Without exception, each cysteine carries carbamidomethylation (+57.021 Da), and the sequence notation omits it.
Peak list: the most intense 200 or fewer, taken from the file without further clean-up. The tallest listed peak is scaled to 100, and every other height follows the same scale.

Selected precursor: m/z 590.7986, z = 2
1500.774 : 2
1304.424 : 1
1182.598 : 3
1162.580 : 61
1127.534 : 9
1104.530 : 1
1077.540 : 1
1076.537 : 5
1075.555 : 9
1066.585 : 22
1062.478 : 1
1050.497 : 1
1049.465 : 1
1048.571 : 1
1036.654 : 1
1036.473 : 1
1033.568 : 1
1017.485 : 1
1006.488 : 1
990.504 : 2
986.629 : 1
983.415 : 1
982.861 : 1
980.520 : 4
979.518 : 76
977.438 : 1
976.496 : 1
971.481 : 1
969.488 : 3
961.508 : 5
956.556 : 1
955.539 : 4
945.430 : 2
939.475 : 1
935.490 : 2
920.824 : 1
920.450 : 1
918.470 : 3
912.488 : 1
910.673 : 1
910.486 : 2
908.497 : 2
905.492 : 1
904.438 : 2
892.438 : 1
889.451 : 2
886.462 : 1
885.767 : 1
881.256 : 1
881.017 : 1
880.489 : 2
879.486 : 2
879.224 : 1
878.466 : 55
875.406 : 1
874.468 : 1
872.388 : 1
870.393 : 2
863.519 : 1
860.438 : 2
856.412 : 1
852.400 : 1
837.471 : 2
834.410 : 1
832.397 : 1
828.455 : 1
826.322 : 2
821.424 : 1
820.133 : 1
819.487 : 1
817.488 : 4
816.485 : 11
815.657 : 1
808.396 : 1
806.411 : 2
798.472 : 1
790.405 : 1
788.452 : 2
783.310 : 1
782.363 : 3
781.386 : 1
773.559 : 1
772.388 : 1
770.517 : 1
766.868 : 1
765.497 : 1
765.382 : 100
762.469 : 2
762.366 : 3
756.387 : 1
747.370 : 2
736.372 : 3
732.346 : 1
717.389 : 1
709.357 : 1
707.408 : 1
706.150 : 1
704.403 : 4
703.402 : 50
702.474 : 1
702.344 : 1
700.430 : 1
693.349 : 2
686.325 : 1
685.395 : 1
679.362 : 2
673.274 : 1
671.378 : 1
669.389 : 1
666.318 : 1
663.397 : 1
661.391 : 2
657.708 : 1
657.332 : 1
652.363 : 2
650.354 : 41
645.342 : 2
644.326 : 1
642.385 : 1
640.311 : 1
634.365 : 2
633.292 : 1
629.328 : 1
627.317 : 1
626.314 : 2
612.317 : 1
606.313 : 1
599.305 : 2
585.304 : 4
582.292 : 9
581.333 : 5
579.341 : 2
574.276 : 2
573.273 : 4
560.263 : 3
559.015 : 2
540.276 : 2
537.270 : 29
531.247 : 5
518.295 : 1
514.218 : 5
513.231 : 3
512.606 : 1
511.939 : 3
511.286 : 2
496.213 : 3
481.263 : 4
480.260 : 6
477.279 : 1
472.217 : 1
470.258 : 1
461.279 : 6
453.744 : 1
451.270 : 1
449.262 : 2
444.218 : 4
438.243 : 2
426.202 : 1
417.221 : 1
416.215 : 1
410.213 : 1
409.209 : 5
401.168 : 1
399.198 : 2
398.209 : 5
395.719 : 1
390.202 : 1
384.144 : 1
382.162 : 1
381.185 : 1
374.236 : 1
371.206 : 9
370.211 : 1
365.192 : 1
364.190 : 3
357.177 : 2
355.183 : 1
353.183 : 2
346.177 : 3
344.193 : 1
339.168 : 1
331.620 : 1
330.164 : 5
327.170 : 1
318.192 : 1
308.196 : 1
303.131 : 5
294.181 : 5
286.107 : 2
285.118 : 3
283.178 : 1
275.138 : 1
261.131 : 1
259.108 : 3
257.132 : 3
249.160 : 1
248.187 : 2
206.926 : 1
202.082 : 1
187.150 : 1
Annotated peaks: y2 = 294.181, y3 = 409.209, y5 = 537.270, y6 = 650.354, y7 = 765.382, y8 = 878.466, y9 = 979.518, b2 = 202.082, b3 = 303.131, b4 = 416.215, b5 = 531.247, b6 = 644.326, b8 = 772.388, y7-H2O = 747.370, y9-H2O = 961.508, y10-H2O = 1075.555, y10-NH3 = 1076.537, b3-H2O = 285.118, b3-NH3 = 286.107, b4-H2O = 398.209, b5-H2O = 513.231, b5-NH3 = 514.218, b6-H2O = 626.314, b9-NH3 = 870.393, a3 = 275.138, precursor-NH3++ = 582.292, int(DLGA) = 357.177, y3 M+1 = 410.213, b4 M+1 = 417.221, b6-H2O M+1 = 627.317, y9 M+1 = 980.520, y10-NH3 M+1 = 1077.540
Suggested sequence: SNTLDLGADFK
Confidence in the match: 0.99
Could also be: -
Error: +4.6 ppm; Explained intensity: 49%; Backbone bonds with an ion: 7 of 10; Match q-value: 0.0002; Measured neutral mass: 1179.583 Da; Specificity: one end was not made by the enzyme; Order not fixed by the main ion series: S1-N2, G7-A8, F10-K11

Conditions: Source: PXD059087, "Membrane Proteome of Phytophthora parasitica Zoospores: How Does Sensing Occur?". Species sampled: Phytophthora nicotianae. Conditions of this sample: material: zoospore flagella membrane fraction; time: zoospore stage; medium: V8 liquid medium, then 2% water agar for 7 days, zoospores released in water; extract: membrane-enriched (Mem-PER), SDS-PAGE gel band in-gel tryptic digest. Proteolysis was carried out with trypsin. Instrument for these spectra: timsTOF Pro.